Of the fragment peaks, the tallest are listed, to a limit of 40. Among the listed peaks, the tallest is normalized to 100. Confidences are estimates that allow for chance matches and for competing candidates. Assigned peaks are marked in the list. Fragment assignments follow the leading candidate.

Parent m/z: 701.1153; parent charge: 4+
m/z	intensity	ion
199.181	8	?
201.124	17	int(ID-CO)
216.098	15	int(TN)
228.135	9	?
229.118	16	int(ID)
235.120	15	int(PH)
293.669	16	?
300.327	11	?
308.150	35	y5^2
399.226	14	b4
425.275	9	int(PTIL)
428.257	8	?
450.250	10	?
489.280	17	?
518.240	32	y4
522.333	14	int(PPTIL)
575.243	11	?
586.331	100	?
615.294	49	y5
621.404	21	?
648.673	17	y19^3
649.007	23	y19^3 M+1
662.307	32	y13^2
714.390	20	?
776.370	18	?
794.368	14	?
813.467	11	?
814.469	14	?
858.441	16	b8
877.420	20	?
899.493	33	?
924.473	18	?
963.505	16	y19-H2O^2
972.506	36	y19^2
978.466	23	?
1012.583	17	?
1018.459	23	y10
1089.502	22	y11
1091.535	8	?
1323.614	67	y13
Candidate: GIIDLTNMPPTILVPHAGGTSTPPMDR
Estimated confidence: 90%
Chemical formula: C122H201N33O38S2
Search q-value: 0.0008
Protein: Nuclear receptor corepressor 1 (Ncor1, Q60974)
Residues: 1657-1683
Species: Mus musculus
Neutral mass: 2800.432 Da
Order taken from the database: G1-D4, L5-M8, P9-V14, P15-H16, G18-T22, P24-R27
Further peaks fit a co-eluting peptide: QTRLTAIDILTTCAADIQR (3+, m/z 701.71): y7 776.370, y8 877.420, b8 899.493, y9 978.466, b9 1012.583

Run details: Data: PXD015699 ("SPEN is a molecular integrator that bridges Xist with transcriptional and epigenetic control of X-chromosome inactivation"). In terms of species, the sample is from Mus musculus. Recorded for this sample: material: nuclear extract; extract: GFP-trap immunoprecipitate. Protein digestion was performed with trypsin. Mass spectrometer: Q Exactive HF-X. Fragmentation method: HCD.